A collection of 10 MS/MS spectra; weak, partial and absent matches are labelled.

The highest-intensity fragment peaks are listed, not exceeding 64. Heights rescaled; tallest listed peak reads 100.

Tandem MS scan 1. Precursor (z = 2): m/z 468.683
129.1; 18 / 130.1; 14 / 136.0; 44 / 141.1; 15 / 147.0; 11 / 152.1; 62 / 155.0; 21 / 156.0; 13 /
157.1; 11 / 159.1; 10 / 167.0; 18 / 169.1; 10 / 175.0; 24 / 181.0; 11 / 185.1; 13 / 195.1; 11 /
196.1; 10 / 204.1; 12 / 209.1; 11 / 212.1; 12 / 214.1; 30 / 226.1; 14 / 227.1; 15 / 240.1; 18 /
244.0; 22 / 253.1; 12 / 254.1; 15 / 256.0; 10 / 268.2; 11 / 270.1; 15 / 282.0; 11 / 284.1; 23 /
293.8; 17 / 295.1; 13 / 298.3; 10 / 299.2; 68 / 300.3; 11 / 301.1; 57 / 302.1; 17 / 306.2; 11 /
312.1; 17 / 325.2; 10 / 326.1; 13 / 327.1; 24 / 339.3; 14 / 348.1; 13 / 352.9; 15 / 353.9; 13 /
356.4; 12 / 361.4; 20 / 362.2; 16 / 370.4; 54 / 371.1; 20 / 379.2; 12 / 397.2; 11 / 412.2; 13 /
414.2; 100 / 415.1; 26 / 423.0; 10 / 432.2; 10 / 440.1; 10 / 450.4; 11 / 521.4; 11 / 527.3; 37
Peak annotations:
175.0	y1
214.1	b3-H3PO4
284.1	a3
301.1	y3-H3PO4
312.1	b3
327.1	b4-H3PO4
414.2	y4-H3PO4
415.1	y4-H3PO4+i
527.3	y5-H3PO4
Best match: S[Phospho]GSIIGS[Phospho]R, 70%; SGS[Phospho]IIGS[Phospho]R, 25%
The site of the modification is ambiguous.

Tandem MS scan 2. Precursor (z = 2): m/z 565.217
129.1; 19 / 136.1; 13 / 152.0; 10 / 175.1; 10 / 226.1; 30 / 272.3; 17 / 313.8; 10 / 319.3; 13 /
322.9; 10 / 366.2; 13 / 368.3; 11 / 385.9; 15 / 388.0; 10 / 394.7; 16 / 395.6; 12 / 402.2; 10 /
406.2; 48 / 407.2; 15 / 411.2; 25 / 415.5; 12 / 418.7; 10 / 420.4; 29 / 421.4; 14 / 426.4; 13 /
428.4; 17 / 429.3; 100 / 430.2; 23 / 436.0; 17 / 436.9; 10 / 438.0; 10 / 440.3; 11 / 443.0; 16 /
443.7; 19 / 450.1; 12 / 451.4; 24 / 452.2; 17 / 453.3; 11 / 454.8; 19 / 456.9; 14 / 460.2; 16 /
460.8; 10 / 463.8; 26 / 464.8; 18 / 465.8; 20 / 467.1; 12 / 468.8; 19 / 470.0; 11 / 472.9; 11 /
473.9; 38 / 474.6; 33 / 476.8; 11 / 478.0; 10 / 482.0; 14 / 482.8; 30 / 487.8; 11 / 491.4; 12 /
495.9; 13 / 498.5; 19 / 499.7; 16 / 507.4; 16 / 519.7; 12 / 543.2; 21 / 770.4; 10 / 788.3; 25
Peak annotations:
175.1	b2 or y1
319.3	y3
406.2	y4
407.2	y4+i
429.3	b10-H3PO4^2 or y9-H3PO4^2
543.2	y5
788.3	y8
Best match: SSS[Phospho]GSTHSGSR, 40%; S[Phospho]SSGSTHSGSR, 30%; SS[Phospho]SGSTHSGSR, 20%; SSSGS[Phospho]THSGSR, 5%
The site of the modification is ambiguous.

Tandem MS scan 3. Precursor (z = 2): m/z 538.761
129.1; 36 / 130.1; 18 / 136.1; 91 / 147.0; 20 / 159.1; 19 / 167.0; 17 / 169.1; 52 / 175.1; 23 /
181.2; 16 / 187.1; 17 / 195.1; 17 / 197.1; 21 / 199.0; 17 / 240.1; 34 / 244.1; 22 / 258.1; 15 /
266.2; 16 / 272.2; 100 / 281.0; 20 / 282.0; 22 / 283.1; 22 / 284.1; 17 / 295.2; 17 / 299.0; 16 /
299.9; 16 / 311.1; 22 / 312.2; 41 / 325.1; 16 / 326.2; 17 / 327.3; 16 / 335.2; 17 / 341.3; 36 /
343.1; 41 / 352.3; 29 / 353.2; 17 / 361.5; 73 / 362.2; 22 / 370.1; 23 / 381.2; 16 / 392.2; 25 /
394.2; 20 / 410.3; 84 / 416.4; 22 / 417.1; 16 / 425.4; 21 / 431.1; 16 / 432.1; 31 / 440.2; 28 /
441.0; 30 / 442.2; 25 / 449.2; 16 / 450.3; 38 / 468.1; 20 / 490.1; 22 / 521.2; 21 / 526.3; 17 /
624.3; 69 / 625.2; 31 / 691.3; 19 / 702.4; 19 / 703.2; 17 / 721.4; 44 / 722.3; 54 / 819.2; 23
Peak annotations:
175.1	y1
240.1	b3-H2O
258.1	b3
272.2	y2
361.5	y6^2 or y7-H3PO4^2
410.3	y7^2
526.3	y4
624.3	y6-H3PO4
625.2	y5
721.4	y7-H3PO4
722.3	y6
819.2	y7
Best match: GSLPPVSS[Phospho]PR, 90%; GSLPPVS[Phospho]SPR, 5%
The site of the modification is ambiguous.
PTMs: phosphorylation on S8

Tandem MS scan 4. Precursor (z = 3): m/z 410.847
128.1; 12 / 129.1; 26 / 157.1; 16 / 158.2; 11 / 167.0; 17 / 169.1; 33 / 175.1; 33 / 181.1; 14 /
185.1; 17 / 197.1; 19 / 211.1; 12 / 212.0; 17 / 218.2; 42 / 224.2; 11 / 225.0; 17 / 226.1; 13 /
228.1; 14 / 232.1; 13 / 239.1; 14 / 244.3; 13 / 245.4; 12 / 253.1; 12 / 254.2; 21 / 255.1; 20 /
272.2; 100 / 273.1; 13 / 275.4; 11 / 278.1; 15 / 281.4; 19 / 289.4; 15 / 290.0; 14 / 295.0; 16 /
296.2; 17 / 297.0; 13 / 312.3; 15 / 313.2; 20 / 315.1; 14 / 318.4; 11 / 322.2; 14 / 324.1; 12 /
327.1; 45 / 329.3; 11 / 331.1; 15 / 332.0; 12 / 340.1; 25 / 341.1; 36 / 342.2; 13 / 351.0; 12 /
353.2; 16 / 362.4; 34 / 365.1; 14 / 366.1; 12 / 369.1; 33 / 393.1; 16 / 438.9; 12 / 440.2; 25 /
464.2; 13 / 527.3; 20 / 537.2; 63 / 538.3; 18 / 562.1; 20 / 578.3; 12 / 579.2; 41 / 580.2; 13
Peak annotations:
175.1	y1
272.2	y2
318.4	y5^2
341.1	y3-H3PO4
440.2	y4-H3PO4
Best match: QQSHDPVS[Phospho]PR, 95%
PTMs: phosphorylation on S8

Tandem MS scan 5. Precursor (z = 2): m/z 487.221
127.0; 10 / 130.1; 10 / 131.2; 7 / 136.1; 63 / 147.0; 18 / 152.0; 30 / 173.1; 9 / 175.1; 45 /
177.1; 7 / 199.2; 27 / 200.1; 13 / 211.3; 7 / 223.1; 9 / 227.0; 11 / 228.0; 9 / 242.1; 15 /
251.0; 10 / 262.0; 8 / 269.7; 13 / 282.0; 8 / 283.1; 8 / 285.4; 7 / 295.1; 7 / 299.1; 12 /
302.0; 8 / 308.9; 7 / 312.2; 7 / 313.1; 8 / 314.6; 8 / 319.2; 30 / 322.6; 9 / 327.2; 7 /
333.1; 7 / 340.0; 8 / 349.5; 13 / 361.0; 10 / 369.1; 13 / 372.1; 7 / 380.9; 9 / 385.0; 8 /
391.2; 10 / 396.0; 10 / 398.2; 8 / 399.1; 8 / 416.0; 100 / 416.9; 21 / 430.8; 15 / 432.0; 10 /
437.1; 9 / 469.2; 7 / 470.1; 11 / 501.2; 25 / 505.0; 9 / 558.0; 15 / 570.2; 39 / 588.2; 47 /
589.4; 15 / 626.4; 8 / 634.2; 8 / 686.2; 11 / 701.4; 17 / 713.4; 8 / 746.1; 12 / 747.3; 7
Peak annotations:
147.0	a2
175.1	y1 or b2
319.2	y3
501.2	y5-H3PO4
588.2	y6-H3PO4
589.4	y6-H3PO4+i
686.2	y6
701.4	y7-H3PO4 or b8-H3PO4
Best match: SSISS[Phospho]ISGR, 70%; SSIS[Phospho]SISGR, 25%
The site of the modification is ambiguous.

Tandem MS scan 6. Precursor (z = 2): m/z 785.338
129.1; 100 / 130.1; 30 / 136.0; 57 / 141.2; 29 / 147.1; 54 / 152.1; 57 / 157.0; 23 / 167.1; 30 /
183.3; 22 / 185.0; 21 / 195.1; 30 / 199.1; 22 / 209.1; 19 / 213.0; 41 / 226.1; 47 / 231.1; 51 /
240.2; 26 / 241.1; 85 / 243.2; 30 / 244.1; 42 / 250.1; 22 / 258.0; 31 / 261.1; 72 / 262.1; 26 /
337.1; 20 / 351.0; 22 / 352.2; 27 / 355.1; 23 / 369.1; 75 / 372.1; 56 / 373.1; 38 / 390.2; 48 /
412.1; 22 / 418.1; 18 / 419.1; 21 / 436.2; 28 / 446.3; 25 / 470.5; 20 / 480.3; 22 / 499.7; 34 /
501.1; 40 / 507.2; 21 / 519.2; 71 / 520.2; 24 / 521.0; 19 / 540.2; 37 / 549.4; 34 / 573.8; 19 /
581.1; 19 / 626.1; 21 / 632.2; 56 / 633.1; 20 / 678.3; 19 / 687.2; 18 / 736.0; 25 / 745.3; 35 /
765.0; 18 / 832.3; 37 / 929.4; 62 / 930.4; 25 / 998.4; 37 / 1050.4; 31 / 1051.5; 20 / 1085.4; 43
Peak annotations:
129.1	y1-H2O
147.1	y1
231.1	a2
241.1	b2-H2O
243.2	y2-H2O
261.1	y2
369.1	b3-H2O
390.2	y3
499.7	y9-H3PO4^2
519.2	y4
520.2	y4+i
632.2	y5
633.1	y5+i
745.3	y6
832.3	y7
929.4	y8
930.4	y8+i
998.4	y9-H3PO4
1085.4	y10-H3PO4
Best match: EEQSS[Phospho]PSLLEENK, 90%; EEQS[Phospho]SPSLLEENK, 5%
The site of the modification is ambiguous.
PTMs: phosphorylation on S5

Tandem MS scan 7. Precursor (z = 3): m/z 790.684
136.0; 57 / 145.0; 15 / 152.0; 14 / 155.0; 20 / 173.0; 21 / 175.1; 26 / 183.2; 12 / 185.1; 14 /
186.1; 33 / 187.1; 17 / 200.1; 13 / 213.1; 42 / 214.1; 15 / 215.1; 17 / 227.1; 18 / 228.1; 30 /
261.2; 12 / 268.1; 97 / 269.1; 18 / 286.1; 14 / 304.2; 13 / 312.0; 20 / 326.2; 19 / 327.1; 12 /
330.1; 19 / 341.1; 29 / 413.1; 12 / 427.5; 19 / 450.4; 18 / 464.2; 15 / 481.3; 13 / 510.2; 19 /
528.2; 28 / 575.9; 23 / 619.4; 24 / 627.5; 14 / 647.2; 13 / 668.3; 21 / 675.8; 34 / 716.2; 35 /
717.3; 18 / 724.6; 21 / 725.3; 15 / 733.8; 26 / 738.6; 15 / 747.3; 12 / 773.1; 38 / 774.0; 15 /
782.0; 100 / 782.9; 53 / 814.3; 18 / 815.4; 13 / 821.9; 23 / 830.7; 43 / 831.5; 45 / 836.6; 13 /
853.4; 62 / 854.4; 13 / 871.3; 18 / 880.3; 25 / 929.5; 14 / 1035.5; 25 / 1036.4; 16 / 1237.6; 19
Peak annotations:
145.0	a2
155.0	b2-H2O
173.0	b2
175.1	y1
268.1	b3-H2O
286.1	b3 or y2-H2O
304.2	y2
647.2	y6
668.3	y12-H3PO4^2
716.2	y7-H3PO4
814.3	y7
831.5	y14^2
853.4	y8-H3PO4 or b15-H2O^2
880.3	y15^2 or y16-H3PO4^2
929.5	y16^2
Best match: ATLLNVPDLS[Phospho]DSIHS[Phospho]ANASER, 45%; ATLLNVPDLSDS[Phospho]IHS[Phospho]ANASER, 40%; ATLLNVPDLS[Phospho]DSIHSANAS[Phospho]ER, 5%
The site of the modification is ambiguous.

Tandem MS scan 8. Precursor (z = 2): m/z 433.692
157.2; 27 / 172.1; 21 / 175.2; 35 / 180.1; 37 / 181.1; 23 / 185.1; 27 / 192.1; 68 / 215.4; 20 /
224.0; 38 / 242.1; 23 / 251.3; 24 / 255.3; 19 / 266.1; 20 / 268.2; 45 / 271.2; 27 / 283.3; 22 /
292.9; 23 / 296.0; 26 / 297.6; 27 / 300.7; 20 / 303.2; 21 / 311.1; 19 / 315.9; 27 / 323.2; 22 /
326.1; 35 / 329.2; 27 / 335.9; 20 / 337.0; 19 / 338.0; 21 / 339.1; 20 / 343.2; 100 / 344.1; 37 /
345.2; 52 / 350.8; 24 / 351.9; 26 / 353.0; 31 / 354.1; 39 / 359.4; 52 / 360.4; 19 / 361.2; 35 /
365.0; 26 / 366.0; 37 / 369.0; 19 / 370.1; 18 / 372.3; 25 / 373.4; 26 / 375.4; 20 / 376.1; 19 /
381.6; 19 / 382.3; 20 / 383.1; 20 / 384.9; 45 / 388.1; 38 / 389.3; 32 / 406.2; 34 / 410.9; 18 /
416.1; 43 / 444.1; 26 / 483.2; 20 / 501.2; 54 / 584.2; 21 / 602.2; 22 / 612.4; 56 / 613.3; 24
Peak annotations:
175.2	y1
251.3	y5^2
268.2	b3-H3PO4
338.0	a3
343.2	y3
366.0	b3
384.9	precursor-H3PO4^2
444.1	y4
501.2	y5
602.2	y6
Best match: S[Phospho]PTGTPAR, 95%
PTMs: phosphorylation on S1

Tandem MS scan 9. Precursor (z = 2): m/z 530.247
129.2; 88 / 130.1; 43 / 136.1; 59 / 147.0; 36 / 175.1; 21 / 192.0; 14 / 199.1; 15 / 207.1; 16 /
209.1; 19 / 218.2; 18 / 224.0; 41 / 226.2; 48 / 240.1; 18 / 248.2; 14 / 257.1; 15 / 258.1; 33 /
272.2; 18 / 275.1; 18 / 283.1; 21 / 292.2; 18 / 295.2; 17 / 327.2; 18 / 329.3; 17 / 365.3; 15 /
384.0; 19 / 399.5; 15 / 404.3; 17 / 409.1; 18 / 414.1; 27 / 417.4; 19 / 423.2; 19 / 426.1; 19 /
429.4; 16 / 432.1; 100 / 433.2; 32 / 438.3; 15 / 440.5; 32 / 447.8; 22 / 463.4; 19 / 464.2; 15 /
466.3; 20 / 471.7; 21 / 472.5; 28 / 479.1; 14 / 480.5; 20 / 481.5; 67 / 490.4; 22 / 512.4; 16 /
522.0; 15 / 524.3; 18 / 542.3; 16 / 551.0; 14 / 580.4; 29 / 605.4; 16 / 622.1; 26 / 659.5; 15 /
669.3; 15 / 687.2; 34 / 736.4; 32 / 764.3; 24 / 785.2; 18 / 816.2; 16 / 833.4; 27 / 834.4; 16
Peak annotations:
129.2	y1-H2O
136.1	Imm-Y
147.0	y1
209.1	b2-NH3
226.2	b2
257.1	y2-H2O
275.1	y2
295.2	b3-H3PO4
438.3	y3
466.3	y8^2
481.5	precursor-H3PO4^2
524.3	b6-H3PO4
551.0	b5
580.4	y5
622.1	b6
687.2	b7-H3PO4
736.4	y7-H3PO4
785.2	b7
833.4	y8-H3PO4
Best match: KPS[Phospho]SAAYQK, 75%; KPSS[Phospho]AAYQK, 20%
The site of the modification is ambiguous.

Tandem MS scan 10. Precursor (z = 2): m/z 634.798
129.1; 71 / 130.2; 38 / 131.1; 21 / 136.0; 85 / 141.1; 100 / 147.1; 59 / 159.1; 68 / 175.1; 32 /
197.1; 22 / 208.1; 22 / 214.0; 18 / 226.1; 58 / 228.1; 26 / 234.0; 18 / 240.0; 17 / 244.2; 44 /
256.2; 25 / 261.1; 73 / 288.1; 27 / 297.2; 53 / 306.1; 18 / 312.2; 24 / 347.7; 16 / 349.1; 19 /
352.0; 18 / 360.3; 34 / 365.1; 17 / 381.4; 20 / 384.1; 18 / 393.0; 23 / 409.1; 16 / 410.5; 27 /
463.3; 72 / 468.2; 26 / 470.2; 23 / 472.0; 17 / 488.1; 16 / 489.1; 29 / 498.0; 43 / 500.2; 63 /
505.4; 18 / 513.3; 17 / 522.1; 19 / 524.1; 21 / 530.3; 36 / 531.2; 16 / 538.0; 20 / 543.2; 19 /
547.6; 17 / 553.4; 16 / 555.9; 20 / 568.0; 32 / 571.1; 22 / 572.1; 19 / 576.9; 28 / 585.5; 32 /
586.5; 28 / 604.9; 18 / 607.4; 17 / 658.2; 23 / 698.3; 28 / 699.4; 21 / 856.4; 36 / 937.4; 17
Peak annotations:
129.1	y1-H2O
141.1	b2-H2O
147.1	y1
159.1	b2
228.1	b3-H2O
261.1	y2
360.3	y3
463.3	y9-H3PO4^2
513.3	y5-NH3 or b6-H3PO4
530.3	y5
531.2	y5+i
555.9	y10^2
585.5	precursor-H3PO4^2
658.2	y6
698.3	b8-H3PO4
856.4	y8
Best match: TGSS[Phospho]PTQGIVNK, 85%; TGS[Phospho]SPTQGIVNK, 15%
The site of the modification is ambiguous.
PTMs: phosphorylation on S4

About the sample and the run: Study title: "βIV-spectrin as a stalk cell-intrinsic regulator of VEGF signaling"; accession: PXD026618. Sample organism: Mus musculus. Instrument for these spectra: Orbitrap Fusion Lumos. Low-resolution MS/MS; allow 0.5 m/z on fragment masses.